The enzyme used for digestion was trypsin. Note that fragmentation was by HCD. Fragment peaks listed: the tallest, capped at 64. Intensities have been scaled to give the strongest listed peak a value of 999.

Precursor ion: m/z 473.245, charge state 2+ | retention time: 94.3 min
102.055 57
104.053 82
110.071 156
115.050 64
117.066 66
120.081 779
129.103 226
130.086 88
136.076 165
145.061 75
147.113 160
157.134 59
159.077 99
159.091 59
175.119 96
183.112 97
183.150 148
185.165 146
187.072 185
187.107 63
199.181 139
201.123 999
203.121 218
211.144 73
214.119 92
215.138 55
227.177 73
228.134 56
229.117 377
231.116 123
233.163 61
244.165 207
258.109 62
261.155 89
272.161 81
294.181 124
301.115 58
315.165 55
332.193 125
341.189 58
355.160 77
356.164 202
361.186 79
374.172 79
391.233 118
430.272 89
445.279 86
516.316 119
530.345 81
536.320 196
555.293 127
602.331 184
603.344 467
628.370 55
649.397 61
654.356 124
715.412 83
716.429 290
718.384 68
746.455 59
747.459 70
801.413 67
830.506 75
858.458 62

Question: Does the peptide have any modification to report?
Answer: Nope.

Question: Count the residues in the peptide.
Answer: Its length is 8 residues.

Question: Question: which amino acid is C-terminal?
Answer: Lysine (K)

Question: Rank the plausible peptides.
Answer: SGFVNFFK 99%

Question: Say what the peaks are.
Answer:
m/z 120.081: Imm-F
m/z 129.103: y_1-H2O
m/z 147.113: y_1
m/z 555.293: y_4
m/z 654.356: y_5
m/z 294.181: y_2
m/z 130.086: y_1-NH3
m/z 145.061: b_2
m/z 117.066: a_2
m/z 858.458: y_7

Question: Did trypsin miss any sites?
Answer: Zero missed sites.

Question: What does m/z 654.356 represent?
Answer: The signal at m/z 654.356 is annotated y_5: the last 5 residues (VNFFK), charge 1+.